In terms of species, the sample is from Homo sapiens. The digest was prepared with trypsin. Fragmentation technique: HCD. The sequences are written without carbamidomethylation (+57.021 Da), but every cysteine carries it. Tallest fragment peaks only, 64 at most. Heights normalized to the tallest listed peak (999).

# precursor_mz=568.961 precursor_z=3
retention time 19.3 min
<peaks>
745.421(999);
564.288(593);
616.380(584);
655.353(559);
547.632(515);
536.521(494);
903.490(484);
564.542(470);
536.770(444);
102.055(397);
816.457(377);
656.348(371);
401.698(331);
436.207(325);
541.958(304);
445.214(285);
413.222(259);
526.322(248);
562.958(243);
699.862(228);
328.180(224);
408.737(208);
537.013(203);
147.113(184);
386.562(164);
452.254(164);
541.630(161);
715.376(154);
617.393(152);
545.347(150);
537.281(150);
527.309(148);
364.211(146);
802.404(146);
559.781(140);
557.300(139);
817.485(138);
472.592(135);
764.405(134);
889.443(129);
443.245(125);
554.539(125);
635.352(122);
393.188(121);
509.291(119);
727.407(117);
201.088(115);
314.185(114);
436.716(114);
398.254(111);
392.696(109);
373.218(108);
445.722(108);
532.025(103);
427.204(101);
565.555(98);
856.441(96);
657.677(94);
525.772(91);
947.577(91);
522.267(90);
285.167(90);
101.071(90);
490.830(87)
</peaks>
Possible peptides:
* QRQLEM[Oxidation]SAEAERLK, probability 0.99
Mods: oxidation on M6
Molecular formula: C69H121N23O25S
Explained intensity: 53%
Backbone bonds with an ion: 9 of 13
Precursor neutral mass: 1703.861 Da
Order taken from the database: Q1-R2, L4-E5, E11-L13
Fragment assignments: 101.071 a1 | 102.055 Imm-E | 147.113 y1 | 201.088 int AE | 285.167 b2 | 328.180 b5 2+ | 364.211 y6-H2O 2+ | 373.218 y6 2+ | 392.696 b6-H2O 2+ | 393.188 b6-NH3 2+ | 398.254 int RQL | 401.698 b6 2+ | 408.737 y7 2+ | 413.222 b3 | 436.207 b7-H2O 2+ | 443.245 y8-H2O 2+ | 445.214 b7 2+ | 452.254 y8 2+ | 525.772 y9 2+ | 545.347 y4 | 547.632 precursor-CH4SO 3+ | 562.958 precursor-H2O 3+ | 616.380 y5 | 655.353 b5 | 727.407 y6-H2O | 745.421 y6 | 816.457 y7 | 903.490 y8